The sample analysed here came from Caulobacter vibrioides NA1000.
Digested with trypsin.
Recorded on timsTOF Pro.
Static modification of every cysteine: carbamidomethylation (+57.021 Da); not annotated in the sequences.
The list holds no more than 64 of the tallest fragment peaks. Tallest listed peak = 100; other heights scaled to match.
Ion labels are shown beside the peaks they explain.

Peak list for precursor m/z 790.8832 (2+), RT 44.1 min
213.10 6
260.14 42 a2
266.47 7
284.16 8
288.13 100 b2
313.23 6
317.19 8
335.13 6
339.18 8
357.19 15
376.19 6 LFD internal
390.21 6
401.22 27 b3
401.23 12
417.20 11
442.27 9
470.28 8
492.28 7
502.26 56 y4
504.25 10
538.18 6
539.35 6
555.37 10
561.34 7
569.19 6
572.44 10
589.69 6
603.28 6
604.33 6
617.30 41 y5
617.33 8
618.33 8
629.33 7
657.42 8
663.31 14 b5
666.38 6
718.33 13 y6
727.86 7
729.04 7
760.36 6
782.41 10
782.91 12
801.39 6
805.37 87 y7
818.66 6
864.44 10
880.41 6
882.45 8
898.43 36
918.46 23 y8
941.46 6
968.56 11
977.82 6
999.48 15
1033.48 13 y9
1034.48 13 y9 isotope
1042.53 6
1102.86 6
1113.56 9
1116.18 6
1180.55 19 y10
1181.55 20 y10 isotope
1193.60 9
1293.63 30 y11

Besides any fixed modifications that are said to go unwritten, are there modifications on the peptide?
No modification to report.

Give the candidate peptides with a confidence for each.
  TWLFDLSTDPTER (99%)
Probably co-isolated: LGWLLTPPGEDLDR (2+, m/z 791.42): b3 357.19, b4 470.28, y8 898.43, y9 999.48